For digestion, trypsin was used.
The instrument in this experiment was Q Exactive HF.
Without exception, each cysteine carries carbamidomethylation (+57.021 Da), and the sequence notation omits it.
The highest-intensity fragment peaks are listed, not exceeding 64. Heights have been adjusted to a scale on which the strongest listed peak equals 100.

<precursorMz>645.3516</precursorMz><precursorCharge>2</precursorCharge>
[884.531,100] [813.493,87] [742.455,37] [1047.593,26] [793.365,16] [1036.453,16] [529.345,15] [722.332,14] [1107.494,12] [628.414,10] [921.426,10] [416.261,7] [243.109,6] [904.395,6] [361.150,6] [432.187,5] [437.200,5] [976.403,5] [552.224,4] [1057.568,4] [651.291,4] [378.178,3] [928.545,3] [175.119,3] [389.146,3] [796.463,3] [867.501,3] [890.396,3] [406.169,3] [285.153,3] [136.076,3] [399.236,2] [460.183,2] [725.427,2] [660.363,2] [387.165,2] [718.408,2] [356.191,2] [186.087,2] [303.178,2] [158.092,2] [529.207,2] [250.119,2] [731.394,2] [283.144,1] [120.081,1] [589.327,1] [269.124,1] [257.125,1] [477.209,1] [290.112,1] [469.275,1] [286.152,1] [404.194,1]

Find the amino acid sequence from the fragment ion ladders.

The neutral mass is 1288.689 Da for the 2+ precursor at m/z 645.3516.

Beginning at water plus a proton (19.018), read the y ions from the C-terminus:
y1 175.119: +156.101 = R
y2 303.178: +128.059 = Q
y3 416.261: +113.083 = L/I
y4 529.345: +113.084 = L/I
y5 628.414: +99.069 = V
y6 742.455: +114.041 = N
y7 813.493: +71.038 = A
y8 884.531: +71.038 = A
y9 1047.593: +163.062 = Y
Last y ion to MH+: 242.10 = a mass that would fit N + Q

b series, N-terminal end first, starting from the mass of a proton (1.007):
b? 243.109: +242.102 = a mass that would fit N + Q
b? 406.169: +163.060 = Y
b? 477.209: +71.040 = A

Sequence with mass gaps: {242.102}YAANVLLQR. Leu and Ile weigh the same, so both are written L.

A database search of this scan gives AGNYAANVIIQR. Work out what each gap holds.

242.102 = AGN (calculated 242.102)
Whole peptide: calculated 1288.689 Da, measured 1288.689.

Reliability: confident, 99%
Fragment annotation:
- Y immonium, 136.076
- y1-NH3, 158.092
- y1, 175.119
- int AN, 186.087
- b3, 243.109
- int AAN, 257.125
- int ANV, 285.153
- y2-NH3, 286.152
- y2, 303.178
- int AANV, 356.191
- a4, 378.178
- b4-NH3, 389.146
- y3-NH3, 399.236
- b4, 406.169
- y3, 416.261
- b5-NH3, 460.183
- b5, 477.209
- y4, 529.345
- y5, 628.414
- y6-NH3, 725.427
- y6, 742.455
- y7-NH3, 796.463
- y7, 813.493
- y8-NH3, 867.501
- y8, 884.531
- y9, 1047.593